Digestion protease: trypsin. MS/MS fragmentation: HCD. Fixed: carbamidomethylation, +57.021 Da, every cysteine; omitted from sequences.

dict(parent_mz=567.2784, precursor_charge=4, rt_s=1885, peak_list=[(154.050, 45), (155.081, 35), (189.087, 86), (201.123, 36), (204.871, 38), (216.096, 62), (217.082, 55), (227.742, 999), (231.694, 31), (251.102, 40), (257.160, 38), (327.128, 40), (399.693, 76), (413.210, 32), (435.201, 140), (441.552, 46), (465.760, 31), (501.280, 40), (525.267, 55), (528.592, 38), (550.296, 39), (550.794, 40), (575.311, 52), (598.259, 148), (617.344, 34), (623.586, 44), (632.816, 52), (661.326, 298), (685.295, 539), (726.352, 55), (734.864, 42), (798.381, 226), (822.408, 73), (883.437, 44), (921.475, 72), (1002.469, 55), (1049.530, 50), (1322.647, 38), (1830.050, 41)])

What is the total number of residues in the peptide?
19 residues.

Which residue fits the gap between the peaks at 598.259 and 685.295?
A gap of 87.036 fits serine (S), residue mass 87.032.

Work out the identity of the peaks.
* 189.087 = a2
* 201.123 = internal IS
* 216.096 = internal QS
* 217.082 = b2
* 251.102 = internal SY
* 257.160 = y2-H2O
* 327.128 = b3-H2O
* 399.693 = y6(2+)
* 435.201 = y3
* 525.267 = b9(2+)
* 598.259 = y4
* 632.816 = b11(2+)
* 661.326 = b12(2+)
* 685.295 = y5
* 726.352 = b13-NH3(2+)
* 734.864 = b13(2+)
* 798.381 = y6
* 822.408 = b7
* 921.475 = b8
* 1002.469 = y8
* 1049.530 = b9

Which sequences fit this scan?
SEQLQHVVQSQGFISYCQK, 99%

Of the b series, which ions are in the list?
b2, b7, b8, b9, b11, b12 and b13.

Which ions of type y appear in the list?
y3, y4, y5, y6 and y8.

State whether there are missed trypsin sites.
Zero missed sites.